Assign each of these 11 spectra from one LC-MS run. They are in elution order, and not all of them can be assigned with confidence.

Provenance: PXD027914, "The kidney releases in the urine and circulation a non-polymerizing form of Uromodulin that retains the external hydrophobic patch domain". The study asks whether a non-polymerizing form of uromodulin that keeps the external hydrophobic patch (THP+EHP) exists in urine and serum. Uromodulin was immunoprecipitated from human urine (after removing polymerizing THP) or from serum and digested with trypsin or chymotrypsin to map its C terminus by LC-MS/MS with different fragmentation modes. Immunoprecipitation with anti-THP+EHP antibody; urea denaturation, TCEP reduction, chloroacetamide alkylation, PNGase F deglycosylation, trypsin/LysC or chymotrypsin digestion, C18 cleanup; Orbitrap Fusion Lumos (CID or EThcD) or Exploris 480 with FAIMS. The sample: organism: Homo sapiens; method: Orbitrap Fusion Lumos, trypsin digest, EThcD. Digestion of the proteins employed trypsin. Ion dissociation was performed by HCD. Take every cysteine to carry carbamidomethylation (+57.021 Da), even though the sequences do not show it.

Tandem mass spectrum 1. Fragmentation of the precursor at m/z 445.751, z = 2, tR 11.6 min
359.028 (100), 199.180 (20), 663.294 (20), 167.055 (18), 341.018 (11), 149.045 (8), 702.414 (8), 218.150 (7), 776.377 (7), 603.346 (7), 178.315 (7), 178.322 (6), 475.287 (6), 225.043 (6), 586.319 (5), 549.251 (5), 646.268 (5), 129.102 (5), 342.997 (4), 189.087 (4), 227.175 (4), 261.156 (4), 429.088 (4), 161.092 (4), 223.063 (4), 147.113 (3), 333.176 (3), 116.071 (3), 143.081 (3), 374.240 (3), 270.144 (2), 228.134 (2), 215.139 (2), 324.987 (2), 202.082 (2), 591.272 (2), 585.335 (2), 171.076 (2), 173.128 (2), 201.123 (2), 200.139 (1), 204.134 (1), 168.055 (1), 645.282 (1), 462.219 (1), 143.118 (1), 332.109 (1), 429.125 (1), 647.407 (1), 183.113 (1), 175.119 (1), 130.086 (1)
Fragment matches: 147.11 y1; 204.13 y2; 261.16 y3; 374.24 y4; 475.29 y5; 603.35 y6; 702.41 y7; 189.09 b2; 129.10 y1-H2O; 130.09 y1-NH3; 585.34 y6-H2O; 586.32 y6-NH3; 171.08 b2-H2O; 270.14 b3-H2O; 161.09 a2
First choice: STVQTLGGK, probability 99%
Monoisotopic mass: 889.4869 Da
Bonds covered: 7 of 8
Observed mass: 889.487 Da

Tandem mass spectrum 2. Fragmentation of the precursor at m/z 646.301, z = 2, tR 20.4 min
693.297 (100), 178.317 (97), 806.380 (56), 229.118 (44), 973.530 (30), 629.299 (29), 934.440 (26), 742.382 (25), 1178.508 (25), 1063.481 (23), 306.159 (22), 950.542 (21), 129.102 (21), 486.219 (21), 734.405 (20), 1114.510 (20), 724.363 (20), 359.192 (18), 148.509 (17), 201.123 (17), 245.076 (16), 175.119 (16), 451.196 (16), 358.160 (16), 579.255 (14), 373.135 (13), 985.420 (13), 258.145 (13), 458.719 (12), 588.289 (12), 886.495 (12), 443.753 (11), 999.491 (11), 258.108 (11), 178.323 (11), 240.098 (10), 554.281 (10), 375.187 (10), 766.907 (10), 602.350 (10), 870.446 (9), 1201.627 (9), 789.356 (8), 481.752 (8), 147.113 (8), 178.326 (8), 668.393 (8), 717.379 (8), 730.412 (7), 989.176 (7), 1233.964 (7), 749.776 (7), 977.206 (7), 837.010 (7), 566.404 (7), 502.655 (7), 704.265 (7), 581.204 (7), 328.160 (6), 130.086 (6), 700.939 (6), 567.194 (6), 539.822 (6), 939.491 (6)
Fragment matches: 175.12 y1; 451.20 y3; 579.26 y4; 693.30 y5; 806.38 y6; 934.44 y7; 1063.48 y8; 1178.51 y9; 229.12 b2; 358.16 b3; 486.22 b4; 629.30 y5-CH4SO; 742.38 y6-CH4SO; 789.36 y6-NH3; 870.45 y7-CH4SO; 458.72 y7-H2O 2+; 999.49 y8-CH4SO; 1114.51 y9-CH4SO; 201.12 a2; 373.14 internal-DEQ
First choice: IDEQINQM[+15.9949]ER, probability 99%
Monoisotopic mass: 1290.5874 Da
Bonds covered: 8 of 9
Observed mass: 1290.587 Da

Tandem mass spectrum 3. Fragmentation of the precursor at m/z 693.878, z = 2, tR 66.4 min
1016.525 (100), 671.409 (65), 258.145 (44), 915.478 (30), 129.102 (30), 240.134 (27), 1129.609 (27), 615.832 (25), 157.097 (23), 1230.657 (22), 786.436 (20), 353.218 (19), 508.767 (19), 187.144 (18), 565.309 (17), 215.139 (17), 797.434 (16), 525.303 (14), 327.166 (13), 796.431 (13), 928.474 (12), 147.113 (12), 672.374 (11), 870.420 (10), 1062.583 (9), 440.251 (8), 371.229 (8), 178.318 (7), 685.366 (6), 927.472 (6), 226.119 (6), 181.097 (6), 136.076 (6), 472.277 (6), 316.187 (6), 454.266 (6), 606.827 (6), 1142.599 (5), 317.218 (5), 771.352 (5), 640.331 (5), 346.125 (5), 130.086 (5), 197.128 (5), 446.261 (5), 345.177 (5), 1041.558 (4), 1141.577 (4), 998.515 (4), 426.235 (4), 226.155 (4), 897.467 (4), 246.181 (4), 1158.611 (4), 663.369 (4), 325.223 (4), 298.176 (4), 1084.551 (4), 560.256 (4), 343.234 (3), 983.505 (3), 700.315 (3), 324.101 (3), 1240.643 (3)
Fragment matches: 147.11 y1; 246.18 y2; 317.22 y3; 446.26 y4; 671.41 y6; 786.44 y7; 915.48 y8; 1016.53 y9; 508.77 y9 2+; 1129.61 y10; 565.31 y10 2+; 1230.66 y11; 615.83 y11 2+; 157.10 b1; 258.15 b2; 371.23 b3; 472.28 b4; 1141.58 b10; 1240.64 b11; 130.09 y1-NH3; 897.47 y8-H2O; 998.52 y9-H2O; 606.83 y11-H2O 2+; 240.13 b2-H2O; 353.22 b3-H2O; 454.27 b4-H2O; 129.10 a1; 343.23 a3; 685.37 prec-NH3 2+; 187.14 internal-TI-CO; 197.13 internal-TI-H2O; 215.14 internal-TI; 226.16 internal-PK; 298.18 internal-TIT-H2O; 316.19 internal-TIT; 346.13 internal-TED; 426.24 internal-PKEA; 525.30 internal-PKEAV
First choice: [+43.0058]-ITITEDPKEAVK, probability 65% / [+43.0058]-LTLTEDPKEAVK, probability 10%
These differ only by I and L, which have the same mass.
Observed mass: 1385.741 Da

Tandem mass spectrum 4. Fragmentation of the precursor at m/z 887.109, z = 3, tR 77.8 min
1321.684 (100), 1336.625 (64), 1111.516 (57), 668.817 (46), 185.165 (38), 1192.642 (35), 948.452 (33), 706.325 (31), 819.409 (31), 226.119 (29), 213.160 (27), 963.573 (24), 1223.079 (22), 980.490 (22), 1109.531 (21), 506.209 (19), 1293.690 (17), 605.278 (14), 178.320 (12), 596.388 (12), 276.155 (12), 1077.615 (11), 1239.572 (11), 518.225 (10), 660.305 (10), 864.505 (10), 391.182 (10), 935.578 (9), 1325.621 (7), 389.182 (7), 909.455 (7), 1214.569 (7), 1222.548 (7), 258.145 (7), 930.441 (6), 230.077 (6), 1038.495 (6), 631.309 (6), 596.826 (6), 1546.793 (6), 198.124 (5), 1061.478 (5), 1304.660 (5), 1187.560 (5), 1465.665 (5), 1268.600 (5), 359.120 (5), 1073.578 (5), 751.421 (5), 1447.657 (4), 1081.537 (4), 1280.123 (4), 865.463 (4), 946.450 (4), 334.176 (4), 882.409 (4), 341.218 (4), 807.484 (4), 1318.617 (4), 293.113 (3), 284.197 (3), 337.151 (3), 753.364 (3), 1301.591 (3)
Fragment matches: 276.16 y2; 391.18 y3; 506.21 y4; 605.28 y5; 706.33 y6; 819.41 y7; 948.45 y8; 1111.52 y9; 1239.57 y10; 1336.63 y11; 668.82 y11 2+; 1465.67 y12; 1187.56 y21 2+; 1223.08 y22 2+; 213.16 b2; 284.20 b3; 341.22 b4; 596.39 b6; 807.48 b8; 864.51 b9; 963.57 b10; 1077.62 b11; 1192.64 b12; 596.83 b12 2+; 1321.68 b13; 1546.79 b15; 258.15 y2-H2O; 930.44 y8-H2O; 1222.55 y10-NH3; 1318.62 y11-H2O; 660.31 y11-NH3 2+; 1447.66 y12-H2O; 1214.57 y22-NH3 2+; 1304.66 b13-NH3; 185.17 a2; 935.58 a10; 1293.69 a13; 198.12 internal-PQ-CO; 226.12 internal-PQ; 230.08 internal-ND; 293.11 internal-YE; 359.12 internal-NDE; 389.18 internal-PQY; 518.23 internal-EPQY; 631.31 internal-PQYEL
First choice: VLAGVRPNGVNDEPQYELTVDDEK selected as M+2, probability 99%
Monoisotopic mass: 2656.2980 Da
Bonds covered: 19 of 23
Observed mass: 2658.305 Da (M+2 peak)

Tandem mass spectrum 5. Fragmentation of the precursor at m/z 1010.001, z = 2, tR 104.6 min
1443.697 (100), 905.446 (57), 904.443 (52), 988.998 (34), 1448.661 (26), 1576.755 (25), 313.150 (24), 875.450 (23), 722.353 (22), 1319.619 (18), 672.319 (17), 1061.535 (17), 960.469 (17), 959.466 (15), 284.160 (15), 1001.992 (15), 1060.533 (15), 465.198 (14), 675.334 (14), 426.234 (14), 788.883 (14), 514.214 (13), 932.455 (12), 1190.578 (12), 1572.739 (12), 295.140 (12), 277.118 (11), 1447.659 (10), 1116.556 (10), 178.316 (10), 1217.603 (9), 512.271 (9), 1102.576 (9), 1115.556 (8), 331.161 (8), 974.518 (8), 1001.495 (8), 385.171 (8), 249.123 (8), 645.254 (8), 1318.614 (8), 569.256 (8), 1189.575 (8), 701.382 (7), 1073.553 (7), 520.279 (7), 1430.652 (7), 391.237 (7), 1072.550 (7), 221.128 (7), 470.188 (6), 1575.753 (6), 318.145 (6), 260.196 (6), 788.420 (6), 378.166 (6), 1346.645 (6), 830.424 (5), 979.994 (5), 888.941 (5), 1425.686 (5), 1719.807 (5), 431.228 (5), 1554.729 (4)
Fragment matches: 260.20 y2; 391.24 y3; 520.28 y4; 904.44 y8; 1060.53 y10; 1189.58 y11; 1318.61 y12; 1447.66 y13; 1575.75 y14; 331.16 b3; 701.38 b6; 830.42 b7; 959.47 b8; 1115.56 b10; 313.15 b3-H2O; 426.23 b4-H2O; 1001.50 prec-NH3 2+; 284.16 internal-VPS; 385.17 internal-PSAE; 514.21 internal-PSAEE; 645.25 internal-PSAEEM; 905.45 y8 isotope; 960.47 b8 isotope; 1001.99 prec-NH3 2+ isotope; 1061.54 y10 isotope; 1116.56 b10 isotope
First choice: [+43.0058]-LSSIKEEEGVPSAEEMIK, probability 85%
Monoisotopic mass: 2017.9878 Da
Bonds covered: 10 of 17
Observed mass: 2017.987 Da

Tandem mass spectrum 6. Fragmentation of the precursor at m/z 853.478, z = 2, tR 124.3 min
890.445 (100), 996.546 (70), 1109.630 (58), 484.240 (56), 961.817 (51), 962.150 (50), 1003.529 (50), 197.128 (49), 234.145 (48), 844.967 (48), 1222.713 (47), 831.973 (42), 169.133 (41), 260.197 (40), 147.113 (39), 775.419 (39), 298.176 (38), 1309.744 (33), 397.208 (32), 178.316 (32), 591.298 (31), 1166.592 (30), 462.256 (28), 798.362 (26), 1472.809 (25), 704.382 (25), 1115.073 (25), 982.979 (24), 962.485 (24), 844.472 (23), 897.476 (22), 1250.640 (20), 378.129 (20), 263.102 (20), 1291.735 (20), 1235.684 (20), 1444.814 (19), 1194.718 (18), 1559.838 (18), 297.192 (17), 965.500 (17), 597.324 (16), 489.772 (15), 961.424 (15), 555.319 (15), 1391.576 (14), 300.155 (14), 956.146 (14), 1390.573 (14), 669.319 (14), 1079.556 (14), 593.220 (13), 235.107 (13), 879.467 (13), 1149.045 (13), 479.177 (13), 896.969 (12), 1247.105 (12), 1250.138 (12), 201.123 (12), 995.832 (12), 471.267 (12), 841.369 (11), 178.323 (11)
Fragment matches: 147.11 y1; 234.15 y2; 397.21 y3; 484.24 y4; 597.32 y5; 1235.68 y11; 471.27 b4; 897.48 b8; 996.55 b9; 1109.63 b10; 555.32 b10 2+; 1222.71 b11; 1309.74 b12; 1472.81 b13; 1559.84 b14; 879.47 b8-H2O; 489.77 b9-H2O 2+; 1291.74 b12-H2O; 1194.72 a11; 1444.81 a13; 844.47 prec-H2O 2+; 844.97 prec-NH3 2+
First choice: [+43.0058]-GLTRPELSVLISYSK, probability 35%
Observed mass: 1704.941 Da

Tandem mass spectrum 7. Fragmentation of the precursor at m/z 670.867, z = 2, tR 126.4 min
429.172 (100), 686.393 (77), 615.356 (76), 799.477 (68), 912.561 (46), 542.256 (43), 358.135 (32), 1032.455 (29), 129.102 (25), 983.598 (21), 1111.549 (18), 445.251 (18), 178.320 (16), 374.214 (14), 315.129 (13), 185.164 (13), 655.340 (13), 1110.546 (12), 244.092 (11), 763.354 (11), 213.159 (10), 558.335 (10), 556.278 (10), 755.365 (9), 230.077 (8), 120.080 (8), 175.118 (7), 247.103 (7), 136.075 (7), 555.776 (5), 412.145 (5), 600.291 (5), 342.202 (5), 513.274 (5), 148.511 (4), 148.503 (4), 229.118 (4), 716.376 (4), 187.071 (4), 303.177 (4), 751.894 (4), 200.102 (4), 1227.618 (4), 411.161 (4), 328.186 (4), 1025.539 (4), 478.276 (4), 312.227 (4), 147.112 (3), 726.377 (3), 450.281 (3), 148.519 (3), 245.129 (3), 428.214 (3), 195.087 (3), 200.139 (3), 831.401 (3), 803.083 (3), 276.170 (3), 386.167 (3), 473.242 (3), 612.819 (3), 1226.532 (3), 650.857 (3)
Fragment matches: 175.12 y1; 303.18 y2; 374.21 y3; 445.25 y4; 558.34 y5; 615.36 y6; 686.39 y7; 799.48 y8; 912.56 y9; 983.60 y10; 230.08 b2; 358.14 b3; 429.17 b4; 542.26 b5; 655.34 b6; 726.38 b7; 411.16 b4-H2O; 412.15 b4-NH3; 200.10 internal-QA; 244.09 internal-DQ; 315.13 internal-DQA; 428.21 internal-DQAL
First choice: [+43.0058]-ADQALLAGLAAQR, probability 85%
Monoisotopic mass: 1339.7208 Da
Bonds covered: 11 of 12
Observed mass: 1339.719 Da

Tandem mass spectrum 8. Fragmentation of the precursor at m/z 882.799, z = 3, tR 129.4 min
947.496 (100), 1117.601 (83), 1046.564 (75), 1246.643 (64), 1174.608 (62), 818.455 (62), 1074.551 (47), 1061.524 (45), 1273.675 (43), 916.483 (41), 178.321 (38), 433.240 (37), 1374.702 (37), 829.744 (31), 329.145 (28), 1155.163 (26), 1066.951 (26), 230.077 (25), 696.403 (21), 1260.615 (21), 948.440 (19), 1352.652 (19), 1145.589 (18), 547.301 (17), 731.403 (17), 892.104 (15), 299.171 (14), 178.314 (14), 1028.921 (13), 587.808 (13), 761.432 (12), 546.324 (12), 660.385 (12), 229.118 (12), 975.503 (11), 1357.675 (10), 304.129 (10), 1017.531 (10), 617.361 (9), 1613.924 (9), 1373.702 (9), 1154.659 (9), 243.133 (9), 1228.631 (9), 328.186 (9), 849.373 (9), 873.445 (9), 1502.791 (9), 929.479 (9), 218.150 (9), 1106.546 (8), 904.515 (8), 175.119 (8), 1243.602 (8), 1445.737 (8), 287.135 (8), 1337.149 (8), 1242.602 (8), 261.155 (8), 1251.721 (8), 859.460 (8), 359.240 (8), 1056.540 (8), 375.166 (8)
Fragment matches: 218.15 y2; 433.24 y4; 546.32 y5; 617.36 y6; 731.40 y7; 859.46 y8; 916.48 y9; 1017.53 y10; 1074.55 y11; 1145.59 y12; 1260.62 y13; 1373.70 y14; 229.12 b2; 849.37 b8; 948.44 b9; 1061.52 b10; 1174.61 b11; 587.81 b11 2+; 1273.68 b12; 1056.54 y11-H2O; 1242.60 y13-H2O; 287.14 internal-TGQ; 299.17 internal-NAI; 328.19 internal-VLD; 1243.60 y13-H2O isotope
First choice: LDGEAPHEVLLVLDAGTGQNAISQAK, probability 90%
Monoisotopic mass: 2645.3661 Da
Bonds covered: 17 of 25
Observed mass: 2645.375 Da

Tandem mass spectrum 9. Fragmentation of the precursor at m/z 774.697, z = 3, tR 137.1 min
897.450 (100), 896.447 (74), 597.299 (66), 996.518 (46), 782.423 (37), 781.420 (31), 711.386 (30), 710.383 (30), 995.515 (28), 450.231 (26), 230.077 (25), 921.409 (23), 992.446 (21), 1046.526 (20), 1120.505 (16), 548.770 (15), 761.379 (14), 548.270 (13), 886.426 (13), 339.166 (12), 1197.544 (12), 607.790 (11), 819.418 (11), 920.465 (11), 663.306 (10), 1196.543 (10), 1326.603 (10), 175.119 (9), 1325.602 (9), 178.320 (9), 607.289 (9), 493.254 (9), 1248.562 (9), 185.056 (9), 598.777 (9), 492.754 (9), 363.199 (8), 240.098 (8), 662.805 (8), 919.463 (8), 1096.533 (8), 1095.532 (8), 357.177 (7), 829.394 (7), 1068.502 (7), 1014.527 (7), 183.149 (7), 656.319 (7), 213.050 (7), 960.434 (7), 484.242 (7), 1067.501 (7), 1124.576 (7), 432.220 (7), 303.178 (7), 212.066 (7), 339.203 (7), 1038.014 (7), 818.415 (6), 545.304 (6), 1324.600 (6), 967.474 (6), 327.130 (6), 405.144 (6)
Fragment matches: 175.12 y1; 303.18 y2; 432.22 y3; 545.30 y4; 761.38 y6; 921.41 y7; 992.45 y8; 1120.51 y9; 1248.56 y10; 357.18 b3; 829.39 b7; 960.43 b8; 339.17 b3-H2O
First choice: EVQITEEMIQQACSELEQR selected as M+1, probability 99%
Monoisotopic mass: 2320.0675 Da
Bonds covered: 12 of 18
Observed mass: 2321.069 Da (M+1 peak)

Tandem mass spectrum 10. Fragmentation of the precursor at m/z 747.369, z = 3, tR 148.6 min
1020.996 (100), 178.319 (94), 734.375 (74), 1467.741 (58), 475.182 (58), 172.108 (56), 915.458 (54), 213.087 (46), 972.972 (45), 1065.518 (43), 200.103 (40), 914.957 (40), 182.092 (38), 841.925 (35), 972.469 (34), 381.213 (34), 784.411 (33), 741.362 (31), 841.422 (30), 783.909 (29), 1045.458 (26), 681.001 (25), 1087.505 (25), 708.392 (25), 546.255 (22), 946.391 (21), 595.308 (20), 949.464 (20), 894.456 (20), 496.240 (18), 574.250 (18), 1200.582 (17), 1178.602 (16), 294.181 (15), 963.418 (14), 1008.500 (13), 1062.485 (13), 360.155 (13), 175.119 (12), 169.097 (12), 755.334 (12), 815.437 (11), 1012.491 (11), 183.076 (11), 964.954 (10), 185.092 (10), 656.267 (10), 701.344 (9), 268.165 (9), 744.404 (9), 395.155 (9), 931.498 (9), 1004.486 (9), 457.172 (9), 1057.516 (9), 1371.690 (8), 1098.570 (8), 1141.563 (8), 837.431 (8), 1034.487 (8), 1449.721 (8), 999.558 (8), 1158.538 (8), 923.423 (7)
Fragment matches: -
First choice: none found
Observed mass: 2239.085 Da

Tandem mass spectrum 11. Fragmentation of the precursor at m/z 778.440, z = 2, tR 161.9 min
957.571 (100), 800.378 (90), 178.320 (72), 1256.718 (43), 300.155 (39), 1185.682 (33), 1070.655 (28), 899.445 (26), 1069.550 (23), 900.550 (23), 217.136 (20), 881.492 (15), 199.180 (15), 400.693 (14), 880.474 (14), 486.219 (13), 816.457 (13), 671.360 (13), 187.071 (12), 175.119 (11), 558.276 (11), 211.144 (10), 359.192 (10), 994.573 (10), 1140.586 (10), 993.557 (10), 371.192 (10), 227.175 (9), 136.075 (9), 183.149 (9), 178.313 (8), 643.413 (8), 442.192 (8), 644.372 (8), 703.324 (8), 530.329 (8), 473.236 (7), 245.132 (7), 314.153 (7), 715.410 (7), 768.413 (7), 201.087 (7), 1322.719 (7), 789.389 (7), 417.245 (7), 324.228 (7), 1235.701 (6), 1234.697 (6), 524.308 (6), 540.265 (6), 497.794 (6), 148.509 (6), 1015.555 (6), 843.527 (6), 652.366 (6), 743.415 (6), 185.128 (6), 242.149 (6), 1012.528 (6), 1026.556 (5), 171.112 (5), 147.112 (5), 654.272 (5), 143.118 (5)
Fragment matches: -
First choice: no reliable match
Observed mass: 1554.865 Da